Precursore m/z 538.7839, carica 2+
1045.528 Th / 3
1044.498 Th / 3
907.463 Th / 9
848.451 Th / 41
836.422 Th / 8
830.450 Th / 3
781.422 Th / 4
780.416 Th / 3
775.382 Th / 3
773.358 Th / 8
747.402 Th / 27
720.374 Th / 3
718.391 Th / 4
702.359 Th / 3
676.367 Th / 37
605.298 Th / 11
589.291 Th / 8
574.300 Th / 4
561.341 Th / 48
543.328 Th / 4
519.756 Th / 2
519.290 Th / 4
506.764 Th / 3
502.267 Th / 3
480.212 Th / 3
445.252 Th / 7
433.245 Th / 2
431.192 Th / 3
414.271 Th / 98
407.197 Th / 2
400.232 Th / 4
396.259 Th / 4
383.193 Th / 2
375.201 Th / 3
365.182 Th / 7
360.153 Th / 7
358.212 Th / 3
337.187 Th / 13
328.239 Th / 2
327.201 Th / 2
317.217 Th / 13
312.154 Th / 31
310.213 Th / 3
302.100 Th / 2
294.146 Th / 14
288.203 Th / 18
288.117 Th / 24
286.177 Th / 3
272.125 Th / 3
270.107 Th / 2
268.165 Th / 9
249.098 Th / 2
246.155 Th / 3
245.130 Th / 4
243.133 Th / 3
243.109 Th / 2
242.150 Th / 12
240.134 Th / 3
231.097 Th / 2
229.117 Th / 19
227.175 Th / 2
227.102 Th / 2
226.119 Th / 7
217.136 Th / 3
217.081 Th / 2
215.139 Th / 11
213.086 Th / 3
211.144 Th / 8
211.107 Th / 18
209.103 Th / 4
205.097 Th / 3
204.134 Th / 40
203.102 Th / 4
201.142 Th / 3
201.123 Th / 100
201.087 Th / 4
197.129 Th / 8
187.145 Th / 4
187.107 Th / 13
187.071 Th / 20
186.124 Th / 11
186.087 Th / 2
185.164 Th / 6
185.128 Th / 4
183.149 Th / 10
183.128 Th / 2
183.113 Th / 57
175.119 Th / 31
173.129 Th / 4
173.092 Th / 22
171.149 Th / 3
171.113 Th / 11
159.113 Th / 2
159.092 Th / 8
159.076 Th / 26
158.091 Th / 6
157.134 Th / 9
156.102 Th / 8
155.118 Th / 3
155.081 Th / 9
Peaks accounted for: 204.13 is y2 +GK | 317.22 is y3 +L | 414.27 is y4 +P | 561.34 is y5 +F | 676.37 is y6 +D | 747.40 is y7 +A | 848.45 is y8 +T | 229.12 is b2 +EV | 186.12 is y2-H2O | 187.11 is y2-NH3 | 396.26 is y4-H2O | 211.11 is b2-H2O | 312.15 is b3-H2O | 383.19 is b4-H2O | 201.12 is a2 | 155.08 is internal TA-H2O | 159.08 is internal AD-CO | 171.11 is internal LG | 173.09 is internal TA | 183.15 is internal PL-CO | 187.07 is internal AD | 211.14 is internal PL | 245.13 is internal FP | 268.17 is internal PLG | 270.11 is internal TAD-H2O | 288.12 is internal TAD | 358.21 is internal FPL | 360.15 is internal DFP | 431.19 is internal ADFP
Shortlist:
1) EVTADFPLGK (prob. 0.99)
PTMs: none
Theoretical neutral mass: 1075.5550 Da
Error: -1.6 ppm
Species: Ruegeria pomeroyi
Measured neutral mass: 1075.553 Da

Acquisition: The study's record names Alteromonas macleodii and Ruegeria pomeroyi DSS-3. Conditions of this sample: strain: DSS-3; material: cells; medium: acetate. Digestion was done with trypsin. Mass spectrometer: Orbitrap Fusion.